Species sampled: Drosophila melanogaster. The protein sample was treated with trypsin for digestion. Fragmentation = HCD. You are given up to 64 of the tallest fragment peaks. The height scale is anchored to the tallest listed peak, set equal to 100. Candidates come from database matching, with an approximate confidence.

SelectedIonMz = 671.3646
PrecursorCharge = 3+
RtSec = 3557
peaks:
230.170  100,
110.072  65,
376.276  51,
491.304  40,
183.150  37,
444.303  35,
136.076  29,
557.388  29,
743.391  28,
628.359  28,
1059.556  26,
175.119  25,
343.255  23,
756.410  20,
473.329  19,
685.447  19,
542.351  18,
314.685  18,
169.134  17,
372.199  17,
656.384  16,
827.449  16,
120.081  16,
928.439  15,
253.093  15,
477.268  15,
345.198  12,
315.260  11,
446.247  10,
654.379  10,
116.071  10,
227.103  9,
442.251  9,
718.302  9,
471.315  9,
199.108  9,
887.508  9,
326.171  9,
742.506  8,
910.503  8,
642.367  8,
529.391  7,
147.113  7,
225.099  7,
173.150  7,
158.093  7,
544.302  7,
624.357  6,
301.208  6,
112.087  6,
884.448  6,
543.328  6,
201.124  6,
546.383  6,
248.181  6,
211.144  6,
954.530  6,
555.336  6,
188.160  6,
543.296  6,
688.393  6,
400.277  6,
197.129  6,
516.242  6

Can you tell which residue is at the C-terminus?
K = lysine.

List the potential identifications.
[+229.1629]-ITIQSDGDPIDHDK[+229.1629]
Confidence: 99%
Runners-up: none in contention

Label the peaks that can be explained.
| m/z | ion |
|---|---|
| 376.276 | y1+ |
| 491.304 | y2+ |
| 628.359 | y3+ |
| 314.685 | y3++ |
| 743.391 | y4+ |
| 372.199 | y4++ |
| 477.268 | y6++ |
| 343.255 | b1+ |
| 444.303 | b2+ |
| 557.388 | b3+ |
| 685.447 | b4+ |
| 887.508 | b6+ |
| 1059.556 | b8+ |
| 315.260 | a1+ |
| 529.391 | a3+ |
| 183.150 | int. PI-CO |
| 211.144 | int. PI |
| 225.099 | int. DH-CO |
| 253.093 | int. DH |
| 326.171 | int. DPI |
| 110.072 | immonium H |
| 230.170 | whole tag |

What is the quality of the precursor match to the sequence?
Using the theoretical m/z of 671.3615, one obtains an error of +4.6 ppm.